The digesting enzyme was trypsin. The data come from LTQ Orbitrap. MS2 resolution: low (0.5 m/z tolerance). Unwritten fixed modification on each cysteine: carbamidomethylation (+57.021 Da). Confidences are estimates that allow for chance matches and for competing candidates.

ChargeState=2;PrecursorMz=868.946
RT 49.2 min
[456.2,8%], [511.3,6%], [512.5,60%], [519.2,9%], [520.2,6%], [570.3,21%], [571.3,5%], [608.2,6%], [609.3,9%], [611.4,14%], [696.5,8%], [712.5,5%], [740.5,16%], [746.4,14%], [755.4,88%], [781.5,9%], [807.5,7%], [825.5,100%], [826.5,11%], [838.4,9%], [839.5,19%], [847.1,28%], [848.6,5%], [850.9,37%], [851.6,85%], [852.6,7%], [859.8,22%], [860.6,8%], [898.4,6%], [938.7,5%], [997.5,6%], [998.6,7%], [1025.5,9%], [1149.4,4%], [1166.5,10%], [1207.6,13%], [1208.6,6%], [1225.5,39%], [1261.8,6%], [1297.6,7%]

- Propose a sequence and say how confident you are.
  INPDGSQSVVEVPYAR[Label:13C(6)]
Conf.: 99%

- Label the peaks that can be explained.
  512.5	y4
611.4	y5
712.5	b7
740.5	y6
746.4	y14-H2O 2+
755.4	y14 2+
781.5	b8-H2O
839.5	y7
859.8	prec-H2O 2+
898.4	b9
938.7	y8
997.5	b10
1025.5	y9
1207.6	b12-H2O
1225.5	b12
1297.6	y12

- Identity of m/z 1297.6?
  That's y12 at m/z 1297.6, in other words the last 12 residues (GSQSVVEVPYAR), charge 1+.

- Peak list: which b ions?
  b7, b9, b10 and b12.

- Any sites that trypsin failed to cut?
  No.